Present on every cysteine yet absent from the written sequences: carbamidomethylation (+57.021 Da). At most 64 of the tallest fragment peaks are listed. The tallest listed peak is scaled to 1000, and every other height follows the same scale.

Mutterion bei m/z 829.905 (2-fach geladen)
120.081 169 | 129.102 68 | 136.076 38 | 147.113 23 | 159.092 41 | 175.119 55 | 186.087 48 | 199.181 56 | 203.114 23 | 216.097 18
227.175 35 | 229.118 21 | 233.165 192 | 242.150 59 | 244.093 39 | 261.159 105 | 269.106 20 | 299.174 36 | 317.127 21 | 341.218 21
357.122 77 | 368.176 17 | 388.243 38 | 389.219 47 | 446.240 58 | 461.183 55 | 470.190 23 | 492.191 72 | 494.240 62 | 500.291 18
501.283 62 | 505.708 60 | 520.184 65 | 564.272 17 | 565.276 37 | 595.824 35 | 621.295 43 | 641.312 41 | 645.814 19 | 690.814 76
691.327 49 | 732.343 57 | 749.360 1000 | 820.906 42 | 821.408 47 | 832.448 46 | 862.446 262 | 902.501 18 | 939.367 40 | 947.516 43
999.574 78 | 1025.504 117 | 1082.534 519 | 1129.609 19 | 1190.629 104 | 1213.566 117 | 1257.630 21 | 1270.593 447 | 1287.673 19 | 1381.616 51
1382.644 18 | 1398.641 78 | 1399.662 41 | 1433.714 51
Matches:
* FLQGMGYIPSASMTR, firm
Formula: C73H115N19O21S2; Monoisotopic mass: 1657.7956 Da; Bond coverage: 10 of 14; Protein's organism: Homo sapiens; Measured neutral mass: 1657.795 Da
Annotated peaks: 120.081 [immonium F]; 136.076 [immonium Y]; 175.119 [y1]; 186.087 [internal QG]; 233.165 [a2]; 242.150 [internal LQ]; 261.159 [b2]; 299.174 [internal LQG]; 317.127 [internal QGM]; 389.219 [b3]; 446.240 [b4]; 494.240 [y4]; 565.276 [y5]; 732.343 [y7-17]; 749.360 [y7]; 820.906 [parent-18^2]; 821.408 [parent-18^2 isotope]; 862.446 [y8]; 1025.504 [y9]; 1082.534 [y10]; 1213.566 [y11]; 1270.593 [y12]; 1381.616 [y13-17]; 1398.641 [y13]

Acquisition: Sample organism: Homo sapiens. Conditions of this sample: run type: fraction series; strain: Hep3B; material: cells; health: hepatocellular carcinoma; method: Q Exactive, data-dependent LC-MS/MS; fraction: fraction 19. Dissociation method: HCD.